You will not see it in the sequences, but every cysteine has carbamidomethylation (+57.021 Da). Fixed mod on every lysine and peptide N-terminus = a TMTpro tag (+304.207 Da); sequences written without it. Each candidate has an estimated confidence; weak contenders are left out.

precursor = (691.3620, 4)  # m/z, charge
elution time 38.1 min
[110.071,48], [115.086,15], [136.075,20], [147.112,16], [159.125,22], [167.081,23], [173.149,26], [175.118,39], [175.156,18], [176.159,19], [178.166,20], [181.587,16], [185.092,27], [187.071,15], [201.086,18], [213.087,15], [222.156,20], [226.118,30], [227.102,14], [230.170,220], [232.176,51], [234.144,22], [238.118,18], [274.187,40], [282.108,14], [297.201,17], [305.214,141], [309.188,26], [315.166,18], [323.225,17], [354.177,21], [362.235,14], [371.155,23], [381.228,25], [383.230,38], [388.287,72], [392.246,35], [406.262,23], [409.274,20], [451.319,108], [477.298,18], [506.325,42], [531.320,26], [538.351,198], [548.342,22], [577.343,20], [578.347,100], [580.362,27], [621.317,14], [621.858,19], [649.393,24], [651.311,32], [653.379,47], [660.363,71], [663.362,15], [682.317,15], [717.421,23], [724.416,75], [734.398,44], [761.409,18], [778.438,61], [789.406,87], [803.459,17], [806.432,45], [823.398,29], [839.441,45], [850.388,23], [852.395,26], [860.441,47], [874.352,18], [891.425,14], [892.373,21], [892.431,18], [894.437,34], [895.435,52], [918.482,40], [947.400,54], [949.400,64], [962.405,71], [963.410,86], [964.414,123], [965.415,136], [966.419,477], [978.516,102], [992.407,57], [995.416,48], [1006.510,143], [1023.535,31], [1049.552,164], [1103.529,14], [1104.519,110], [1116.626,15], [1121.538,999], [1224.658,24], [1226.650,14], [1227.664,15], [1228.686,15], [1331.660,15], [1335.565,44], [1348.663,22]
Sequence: SREEAEDPSADKDADSK
ID confidence: confident, 99%
Modifications: only the fixed ones
Monoisotopic mass: 2761.4188 Da
Precursor error: +0.0 ppm
Intensity explained: 45%
Cleavages seen: 10 of 16
Species: Mus musculus
Neutral mass: 2761.419 Da
Residues the ladder does not order: A5-E6, P8-K12
Fragment annotation: 1121.538 is b7, 538.351 is y2, 1006.510 is b6, 305.214 is tag ion, 1104.519 is b7-17, 451.319 is y1, 978.516 is a6, 789.406 is b4-17, 724.416 is y4, 660.363 is b3-17, 778.438 is a4, 653.379 is y3, 860.441 is b5-17, 806.432 is b4, 839.441 is y5, 734.398 is int. ADKD, 918.482 is int. PSADKD, 392.246 is b1, 531.320 is b2-17, 649.393 is a3, 371.155 is int. DPSA, 548.342 is b2, 803.459 is int. PSADK, 663.362 is int. DKD, 1103.529 is b7-18

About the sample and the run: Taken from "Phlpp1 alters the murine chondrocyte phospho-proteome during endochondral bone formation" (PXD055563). The sample originates from Mus musculus. Sample details: material: chondrocytes; extract: total protein (unenriched); fraction: 01. enzyme=trypsin. Instrument of acquisition: Orbitrap Fusion Lumos.